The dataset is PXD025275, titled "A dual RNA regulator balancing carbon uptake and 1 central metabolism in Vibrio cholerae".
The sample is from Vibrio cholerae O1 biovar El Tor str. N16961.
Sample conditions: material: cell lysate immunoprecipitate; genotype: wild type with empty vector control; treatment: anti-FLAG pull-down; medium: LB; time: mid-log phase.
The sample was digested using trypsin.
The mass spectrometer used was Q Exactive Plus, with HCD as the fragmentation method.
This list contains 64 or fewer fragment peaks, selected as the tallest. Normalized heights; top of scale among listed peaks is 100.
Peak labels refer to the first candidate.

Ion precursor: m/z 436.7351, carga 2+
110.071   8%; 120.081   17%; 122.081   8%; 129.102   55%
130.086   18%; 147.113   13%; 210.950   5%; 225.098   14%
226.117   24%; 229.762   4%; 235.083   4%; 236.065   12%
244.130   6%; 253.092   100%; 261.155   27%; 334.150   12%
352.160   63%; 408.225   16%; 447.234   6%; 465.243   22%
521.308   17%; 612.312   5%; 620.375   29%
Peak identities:
  110.071 imm H
  120.081 imm F
  129.102 y1-H2O
  130.086 y1-NH3
  147.113 y1
  225.098 a2
  235.083 b2-H2O
  244.130 y2-NH3
  253.092 b2
  261.155 y2
  334.150 b3-H2O
  352.160 b3
  408.225 y3
  447.234 b4-H2O
  465.243 b4
  521.308 y4
  612.312 b5
  620.375 y5
Shortlist:
* DHVLFNK	99%
Mods: none
Formula: C40H61N11O11
Explained intensity: 89%
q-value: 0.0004
Taxon: Vibrio cholerae
Precursor neutral mass: 871.456 Da